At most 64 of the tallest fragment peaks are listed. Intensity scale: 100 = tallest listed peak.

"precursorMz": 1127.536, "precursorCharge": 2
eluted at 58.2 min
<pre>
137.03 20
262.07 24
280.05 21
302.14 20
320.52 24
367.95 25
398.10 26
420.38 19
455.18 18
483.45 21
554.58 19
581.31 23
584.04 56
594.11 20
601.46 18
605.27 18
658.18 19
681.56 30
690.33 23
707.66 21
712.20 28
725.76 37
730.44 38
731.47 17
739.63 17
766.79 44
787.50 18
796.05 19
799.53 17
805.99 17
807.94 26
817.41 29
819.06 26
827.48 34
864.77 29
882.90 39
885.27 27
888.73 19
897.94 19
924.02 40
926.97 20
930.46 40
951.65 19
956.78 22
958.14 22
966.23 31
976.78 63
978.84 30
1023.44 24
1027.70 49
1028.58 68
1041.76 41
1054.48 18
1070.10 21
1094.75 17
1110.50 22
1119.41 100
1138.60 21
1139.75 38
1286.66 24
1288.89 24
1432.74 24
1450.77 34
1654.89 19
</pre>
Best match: EGDLADGFYMQPTVFKGHNK (prob. 99%)
Molecular formula: C101H148N26O31S; Theoretical neutral mass: 2253.0525 Da; Explained intensity: 33%; Backbone bonds with an ion: 11 of 19; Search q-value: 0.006; Species: Methylorubrum extorquens; Observed mass: 2253.057 Da; Residues the ladder does not order: E1-D3, L4-A5, M10-Q11, T13-V14, F15-K16, H18-K20
Peak annotations: [(302.14, "b(3)"), (398.10, "y(3)"), (455.18, "y(4)"), (601.46, "b(6)"), (658.18, "b(7)"), (725.76, "y(12)^2+"), (730.44, "y(6)"), (731.47, "y(6) M+1"), (787.50, "b(8)-H2O"), (827.48, "y(14)^2+"), (885.27, "y(15)^2+"), (930.46, "y(8)"), (976.78, "y(17)^2+"), (1027.70, "y(9)"), (1119.41, "prec-NH3^2+"), (1138.60, "y(10)-NH3"), (1286.66, "y(11)"), (1432.74, "y(12)-NH3")]

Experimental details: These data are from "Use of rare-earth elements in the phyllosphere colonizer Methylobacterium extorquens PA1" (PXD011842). Sampled organism(s): Methylorubrum extorquens PA1. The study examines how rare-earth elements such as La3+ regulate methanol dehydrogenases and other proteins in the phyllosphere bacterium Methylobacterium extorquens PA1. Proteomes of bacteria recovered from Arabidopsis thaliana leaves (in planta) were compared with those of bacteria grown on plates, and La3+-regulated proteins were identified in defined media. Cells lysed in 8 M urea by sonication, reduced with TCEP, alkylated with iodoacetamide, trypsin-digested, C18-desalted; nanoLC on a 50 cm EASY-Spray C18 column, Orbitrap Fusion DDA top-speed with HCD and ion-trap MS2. Recorded for this sample: strain: PA1; material: bacterial cells; setting: in planta (Arabidopsis thaliana phyllosphere). The protein sample was treated with trypsin for digestion. Which instrument and fragmentation? Orbitrap Fusion and HCD. Fragments were measured at unit resolution, so match them within 0.5 m/z.